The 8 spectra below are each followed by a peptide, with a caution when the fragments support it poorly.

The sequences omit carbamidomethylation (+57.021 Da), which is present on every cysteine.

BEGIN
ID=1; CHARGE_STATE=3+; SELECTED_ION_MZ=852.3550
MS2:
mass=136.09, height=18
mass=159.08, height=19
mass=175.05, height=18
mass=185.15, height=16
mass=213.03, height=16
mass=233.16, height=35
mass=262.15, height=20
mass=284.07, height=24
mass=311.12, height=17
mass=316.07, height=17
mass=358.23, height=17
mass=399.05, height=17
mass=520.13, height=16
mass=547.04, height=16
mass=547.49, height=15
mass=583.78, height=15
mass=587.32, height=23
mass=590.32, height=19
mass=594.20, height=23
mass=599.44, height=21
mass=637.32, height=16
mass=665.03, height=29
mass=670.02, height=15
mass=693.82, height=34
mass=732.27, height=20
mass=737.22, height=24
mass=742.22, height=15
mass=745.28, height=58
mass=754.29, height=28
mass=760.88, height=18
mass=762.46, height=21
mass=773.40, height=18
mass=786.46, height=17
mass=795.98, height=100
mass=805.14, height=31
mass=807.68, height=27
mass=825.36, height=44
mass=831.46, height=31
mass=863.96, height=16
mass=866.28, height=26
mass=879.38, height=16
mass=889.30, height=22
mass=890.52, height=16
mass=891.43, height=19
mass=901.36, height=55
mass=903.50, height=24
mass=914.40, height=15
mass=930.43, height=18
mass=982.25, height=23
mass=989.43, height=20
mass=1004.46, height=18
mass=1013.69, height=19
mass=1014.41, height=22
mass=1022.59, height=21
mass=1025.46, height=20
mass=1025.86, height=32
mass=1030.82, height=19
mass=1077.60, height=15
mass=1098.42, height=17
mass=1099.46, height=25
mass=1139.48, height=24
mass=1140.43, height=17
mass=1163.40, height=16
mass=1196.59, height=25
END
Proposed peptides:
  FIEDGCM(ox)NNEPAM(ox)LFAYEESR, 0.90
PTMs: oxidation on M7 and oxidation on M13
Theoretical neutral mass: 2554.0451 Da
Mass error: -0.7 ppm
Source protein: Circadian clock oscillator protein KaiC (kaiC, Q10Y24)
Ion assignments: y1 (175.05) | y2 (262.15) | y4 (520.13) | y6 (754.29) | y7 (901.36) | y8 (1014.41) | y17++ (1025.86) | y6-NH3 (737.22) | b13-H2O++ (762.46) | a2 (233.16) | Imm-Y (136.09)

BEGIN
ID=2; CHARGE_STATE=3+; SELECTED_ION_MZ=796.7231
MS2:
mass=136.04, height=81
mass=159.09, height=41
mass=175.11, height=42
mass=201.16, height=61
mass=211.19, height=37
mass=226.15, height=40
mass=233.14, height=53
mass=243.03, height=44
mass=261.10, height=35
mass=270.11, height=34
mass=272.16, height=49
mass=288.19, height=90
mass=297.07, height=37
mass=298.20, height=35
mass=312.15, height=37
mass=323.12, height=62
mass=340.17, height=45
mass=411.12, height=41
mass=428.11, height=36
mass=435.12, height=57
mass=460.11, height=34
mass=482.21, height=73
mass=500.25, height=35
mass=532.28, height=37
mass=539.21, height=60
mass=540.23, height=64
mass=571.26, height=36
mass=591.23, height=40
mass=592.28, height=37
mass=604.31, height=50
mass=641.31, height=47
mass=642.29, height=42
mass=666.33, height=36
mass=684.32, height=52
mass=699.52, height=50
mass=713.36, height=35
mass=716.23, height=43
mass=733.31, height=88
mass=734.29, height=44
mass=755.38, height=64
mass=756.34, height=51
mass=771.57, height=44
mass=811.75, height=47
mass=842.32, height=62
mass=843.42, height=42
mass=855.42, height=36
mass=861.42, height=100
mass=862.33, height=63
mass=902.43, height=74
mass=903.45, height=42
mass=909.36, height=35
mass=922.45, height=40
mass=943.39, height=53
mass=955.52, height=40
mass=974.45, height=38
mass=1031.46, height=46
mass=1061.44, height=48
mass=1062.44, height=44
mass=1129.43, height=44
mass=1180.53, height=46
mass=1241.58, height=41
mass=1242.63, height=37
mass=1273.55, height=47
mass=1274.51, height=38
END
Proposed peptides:
  QGTPPQPYYDPLEFAIAESHK, 0.90
PTMs: none
Theoretical neutral mass: 2387.1434 Da
Mass error: +1.7 ppm
Source protein: Glycosyl hydrolase-like 10 domain-containing protein (Tery_2822, Q110S6)
Ion assignments: y4 (500.25) | y5 (571.26) | y6 (684.32) | y7 (755.38) | y8 (902.43) | y9 (1031.46) | y11 (1241.58) | y14++ (842.32) | b16++ (909.36) | Imm-Y (136.04) | y8 13C (903.45) | y11 13C (1242.63)

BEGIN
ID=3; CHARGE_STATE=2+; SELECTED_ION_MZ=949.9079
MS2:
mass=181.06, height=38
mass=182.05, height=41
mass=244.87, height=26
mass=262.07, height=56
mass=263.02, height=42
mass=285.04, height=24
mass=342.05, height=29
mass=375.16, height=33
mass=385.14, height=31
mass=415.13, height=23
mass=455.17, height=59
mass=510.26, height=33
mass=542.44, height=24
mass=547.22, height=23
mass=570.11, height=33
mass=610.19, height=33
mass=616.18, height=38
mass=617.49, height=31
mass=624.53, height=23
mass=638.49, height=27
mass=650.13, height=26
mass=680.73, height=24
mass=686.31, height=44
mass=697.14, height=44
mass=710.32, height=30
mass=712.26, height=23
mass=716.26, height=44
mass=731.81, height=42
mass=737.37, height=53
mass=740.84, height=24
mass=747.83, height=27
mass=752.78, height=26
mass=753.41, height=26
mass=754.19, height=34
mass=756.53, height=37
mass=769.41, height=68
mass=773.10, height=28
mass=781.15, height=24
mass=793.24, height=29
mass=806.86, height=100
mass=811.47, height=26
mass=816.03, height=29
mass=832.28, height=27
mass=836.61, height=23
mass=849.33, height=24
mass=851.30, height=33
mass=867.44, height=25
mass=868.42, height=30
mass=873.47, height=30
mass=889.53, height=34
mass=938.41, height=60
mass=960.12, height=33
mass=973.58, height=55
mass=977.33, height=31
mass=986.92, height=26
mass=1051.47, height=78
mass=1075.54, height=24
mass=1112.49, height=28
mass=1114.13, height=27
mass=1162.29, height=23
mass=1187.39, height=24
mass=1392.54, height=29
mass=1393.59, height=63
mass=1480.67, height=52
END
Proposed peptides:
  NM(ox)GTSPDELANQDYEAK, 0.90
PTMs: oxidation on M2
Theoretical neutral mass: 1897.8000 Da
Mass error: +0.7 ppm
Ion assignments: y4 (510.26) | y6 (753.41) | y7 (867.44) | y8 (938.41) | y9 (1051.47) | y12 (1392.54) | y12++ (697.14) | b2 (262.07) | y7-H2O (849.33) | b2-NH3 (244.87)

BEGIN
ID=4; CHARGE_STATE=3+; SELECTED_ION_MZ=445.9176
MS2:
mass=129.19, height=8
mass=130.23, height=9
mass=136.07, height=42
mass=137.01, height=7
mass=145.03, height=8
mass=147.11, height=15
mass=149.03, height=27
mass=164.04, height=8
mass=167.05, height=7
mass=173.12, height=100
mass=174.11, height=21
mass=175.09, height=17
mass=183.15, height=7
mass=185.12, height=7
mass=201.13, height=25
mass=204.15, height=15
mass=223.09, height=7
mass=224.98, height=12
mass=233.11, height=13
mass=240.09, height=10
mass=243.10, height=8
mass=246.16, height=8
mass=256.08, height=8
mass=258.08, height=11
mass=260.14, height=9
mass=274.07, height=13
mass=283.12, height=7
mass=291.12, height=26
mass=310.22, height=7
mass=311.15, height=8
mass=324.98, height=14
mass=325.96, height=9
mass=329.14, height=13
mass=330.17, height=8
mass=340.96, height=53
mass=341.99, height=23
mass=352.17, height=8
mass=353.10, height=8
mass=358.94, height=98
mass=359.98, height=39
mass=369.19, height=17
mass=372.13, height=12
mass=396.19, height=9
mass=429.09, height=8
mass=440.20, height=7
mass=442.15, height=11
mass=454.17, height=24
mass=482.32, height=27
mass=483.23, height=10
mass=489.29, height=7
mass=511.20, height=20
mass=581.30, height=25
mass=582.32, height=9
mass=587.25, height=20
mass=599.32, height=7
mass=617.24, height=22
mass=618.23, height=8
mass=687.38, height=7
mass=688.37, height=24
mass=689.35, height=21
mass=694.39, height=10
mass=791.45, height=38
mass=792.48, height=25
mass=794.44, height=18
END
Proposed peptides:
  EELRAGKTLYR, 0.80
Ion assignments: y5++ (340.96) | y6++ (369.19) | b3 (372.13) | b5 (599.32) | b4-NH3 (511.20) | b10++ or b5-H2O (581.30) | precursor-H2O+++ (440.20) | Imm-Y (136.07)

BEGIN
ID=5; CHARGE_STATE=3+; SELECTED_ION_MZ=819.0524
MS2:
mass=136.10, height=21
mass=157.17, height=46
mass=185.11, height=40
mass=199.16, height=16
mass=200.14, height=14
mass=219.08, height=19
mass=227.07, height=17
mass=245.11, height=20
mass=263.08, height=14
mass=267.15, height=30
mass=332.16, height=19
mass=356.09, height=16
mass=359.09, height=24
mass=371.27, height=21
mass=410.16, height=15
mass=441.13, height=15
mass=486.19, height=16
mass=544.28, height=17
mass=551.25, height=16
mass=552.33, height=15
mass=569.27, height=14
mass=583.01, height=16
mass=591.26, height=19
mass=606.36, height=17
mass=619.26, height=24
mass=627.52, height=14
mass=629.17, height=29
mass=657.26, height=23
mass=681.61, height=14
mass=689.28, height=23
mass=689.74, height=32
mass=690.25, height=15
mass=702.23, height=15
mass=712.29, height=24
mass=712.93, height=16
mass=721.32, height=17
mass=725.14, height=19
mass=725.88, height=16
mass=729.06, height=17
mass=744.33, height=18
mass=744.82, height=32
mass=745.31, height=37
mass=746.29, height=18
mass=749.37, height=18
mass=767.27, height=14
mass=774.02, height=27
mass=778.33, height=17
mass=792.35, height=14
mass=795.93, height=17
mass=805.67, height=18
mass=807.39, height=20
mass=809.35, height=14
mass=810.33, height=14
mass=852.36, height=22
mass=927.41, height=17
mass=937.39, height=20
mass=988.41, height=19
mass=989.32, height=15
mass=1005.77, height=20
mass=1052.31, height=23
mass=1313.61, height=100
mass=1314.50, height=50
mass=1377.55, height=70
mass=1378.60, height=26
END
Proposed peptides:
  ALFFDENLQPEVDKSGDDIM(ox)R, 0.90
PTMs: oxidation on M20
Theoretical neutral mass: 2454.1373 Da
Mass error: -0.8 ppm
Source protein: Lipase (Tery_3878, Q10XV8)
Ion assignments: y7 (809.35) | y8 (937.39) | y9 (1052.31) | y12 (1377.55) | y12++ (689.74) | y14++ (810.33) | b2 (185.11) | b3 (332.16) | b12++ (702.23) | y7-NH3 (792.35) | a2 (157.17) | y12 13C (1378.60)

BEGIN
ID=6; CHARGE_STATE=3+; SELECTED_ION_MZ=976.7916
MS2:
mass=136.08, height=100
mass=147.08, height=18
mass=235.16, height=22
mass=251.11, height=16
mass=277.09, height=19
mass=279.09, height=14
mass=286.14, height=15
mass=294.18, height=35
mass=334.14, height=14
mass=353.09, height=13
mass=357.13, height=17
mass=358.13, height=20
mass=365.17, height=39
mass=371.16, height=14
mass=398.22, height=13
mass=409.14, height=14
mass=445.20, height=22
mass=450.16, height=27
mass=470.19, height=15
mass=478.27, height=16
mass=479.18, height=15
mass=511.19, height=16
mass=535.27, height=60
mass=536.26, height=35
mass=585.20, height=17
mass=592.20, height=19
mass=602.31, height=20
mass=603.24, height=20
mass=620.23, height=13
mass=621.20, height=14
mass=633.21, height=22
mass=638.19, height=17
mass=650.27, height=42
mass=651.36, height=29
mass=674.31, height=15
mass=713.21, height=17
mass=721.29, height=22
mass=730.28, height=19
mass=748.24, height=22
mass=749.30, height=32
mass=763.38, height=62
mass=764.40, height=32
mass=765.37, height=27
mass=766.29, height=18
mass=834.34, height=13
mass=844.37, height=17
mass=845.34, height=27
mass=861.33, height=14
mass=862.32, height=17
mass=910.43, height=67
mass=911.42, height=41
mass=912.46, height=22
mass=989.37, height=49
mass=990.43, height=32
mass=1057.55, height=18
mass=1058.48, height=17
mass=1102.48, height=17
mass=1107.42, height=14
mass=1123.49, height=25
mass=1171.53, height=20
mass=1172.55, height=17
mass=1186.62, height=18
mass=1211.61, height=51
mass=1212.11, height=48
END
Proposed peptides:
  STYGNDQILDYVDGTDNFFLDGLAFK, 0.99
PTMs: none
Theoretical neutral mass: 2927.3501 Da
Mass error: +1.0 ppm
Source protein: Periplasmic protein TonB links inner and outer membranes-like (Tery_2593, Q111N4)
Ion assignments: y1 (147.08) | y2 (294.18) | y3 (365.17) | y4 (478.27) | y5 (535.27) | y6 (650.27) | y7 (763.38) | y8 (910.43) | y9 (1057.55) | y10 (1171.53) | b4 (409.14) | b6 (638.19) | b10 (1107.42) | y2-NH3 (277.09) | b3-H2O (334.14) | b6-H2O (620.23) | b6-NH3 (621.20) | b7-H2O (748.24) | b8-H2O (861.33) | b8-NH3 (862.32) | Imm-Y (136.08) | y7 13C (764.40) | y10 13C (1172.55)

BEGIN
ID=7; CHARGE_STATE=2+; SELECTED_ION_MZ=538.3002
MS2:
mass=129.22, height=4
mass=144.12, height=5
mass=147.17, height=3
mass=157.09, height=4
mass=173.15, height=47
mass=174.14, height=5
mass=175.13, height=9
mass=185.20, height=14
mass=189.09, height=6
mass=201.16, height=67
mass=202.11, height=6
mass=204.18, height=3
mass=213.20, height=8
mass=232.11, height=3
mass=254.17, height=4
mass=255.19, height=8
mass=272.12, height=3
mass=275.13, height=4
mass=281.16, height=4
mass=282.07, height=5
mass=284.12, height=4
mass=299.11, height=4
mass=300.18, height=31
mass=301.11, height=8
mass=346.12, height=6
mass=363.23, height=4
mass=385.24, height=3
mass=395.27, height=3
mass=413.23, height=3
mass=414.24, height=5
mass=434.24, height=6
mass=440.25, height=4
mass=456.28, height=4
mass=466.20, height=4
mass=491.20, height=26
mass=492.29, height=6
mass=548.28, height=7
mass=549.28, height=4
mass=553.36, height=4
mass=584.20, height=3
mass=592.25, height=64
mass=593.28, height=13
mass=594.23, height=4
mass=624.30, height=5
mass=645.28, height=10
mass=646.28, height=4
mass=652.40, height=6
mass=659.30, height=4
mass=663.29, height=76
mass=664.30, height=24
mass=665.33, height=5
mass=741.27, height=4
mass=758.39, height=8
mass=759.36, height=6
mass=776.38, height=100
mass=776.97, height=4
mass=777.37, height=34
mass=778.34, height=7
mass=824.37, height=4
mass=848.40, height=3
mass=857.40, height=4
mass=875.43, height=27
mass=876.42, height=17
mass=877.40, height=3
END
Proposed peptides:
  SLVLATGAMGR, 0.99
PTMs: none
Theoretical neutral mass: 1074.5856 Da
Mass error: +0.3 ppm
Source protein: Thioredoxin-disulfide reductase (Tery_1699, Q114W0)
Ion assignments: y1 (175.13) | y2 (232.11) | y3 (363.23) | y4 (434.24) | y5 (491.20) | y6 (592.25) | y7 (663.29) | y8 (776.38) | y9 (875.43) | b2 (201.16) | b3 (300.18) | b4 (413.23) | y1-H2O (157.09) | y3-NH3 (346.12) | y7-H2O (645.28) | y8-H2O (758.39) | y9-H2O (857.40) | b3-H2O (282.07) | b4-H2O (395.27) | b5-H2O (466.20) | b7-H2O (624.30) | a2 (173.15) | a3 (272.12) | a4 (385.24) | a5 (456.28) | y5 13C (492.29) | y6 13C (593.28) | y7 13C (664.30) | y9 13C (876.42)

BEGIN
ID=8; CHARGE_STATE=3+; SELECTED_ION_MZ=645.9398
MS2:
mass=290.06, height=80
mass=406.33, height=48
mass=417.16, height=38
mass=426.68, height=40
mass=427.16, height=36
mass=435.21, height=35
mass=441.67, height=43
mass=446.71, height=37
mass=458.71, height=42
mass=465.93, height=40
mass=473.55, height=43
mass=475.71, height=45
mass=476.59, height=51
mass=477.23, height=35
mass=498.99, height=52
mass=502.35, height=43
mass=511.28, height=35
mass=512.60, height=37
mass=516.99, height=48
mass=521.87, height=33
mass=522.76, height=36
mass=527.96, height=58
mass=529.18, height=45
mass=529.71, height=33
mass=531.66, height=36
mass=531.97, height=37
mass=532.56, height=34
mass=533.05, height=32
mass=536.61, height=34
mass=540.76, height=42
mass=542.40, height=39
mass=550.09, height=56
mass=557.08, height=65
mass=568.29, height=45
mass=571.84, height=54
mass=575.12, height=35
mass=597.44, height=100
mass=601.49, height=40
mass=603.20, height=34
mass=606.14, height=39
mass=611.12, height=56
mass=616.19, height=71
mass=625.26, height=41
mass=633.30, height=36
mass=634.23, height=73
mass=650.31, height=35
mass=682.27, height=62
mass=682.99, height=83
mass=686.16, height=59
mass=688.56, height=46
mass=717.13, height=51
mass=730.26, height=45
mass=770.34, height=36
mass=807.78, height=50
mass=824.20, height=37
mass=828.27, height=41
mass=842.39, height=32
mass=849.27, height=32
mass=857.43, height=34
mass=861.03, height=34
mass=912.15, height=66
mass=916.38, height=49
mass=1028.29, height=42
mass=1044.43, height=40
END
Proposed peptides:
  QMTTIETSQM(ox)SNYDDR, 0.90
PTMs: oxidation on M10
Theoretical neutral mass: 1934.7986 Da
Mass error: -0.5 ppm
Source protein: CpcD phycobilisome linker-like (Tery_0986, Q117F8)
Ion assignments: y2 (290.06) | y4 (568.29) | y5 (682.27) | y7 (916.38) | y8 (1044.43) | y8++ (522.76) | b8++ (446.71)

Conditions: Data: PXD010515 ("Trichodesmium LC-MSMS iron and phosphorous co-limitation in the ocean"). Sample origin: Trichodesmium erythraeum IMS101. Experimental condition: strain: IMS101. The proteins had been digested by trypsin. Instrument used: Orbitrap Fusion. Fragment masses are of low resolution, good to about 0.5 m/z.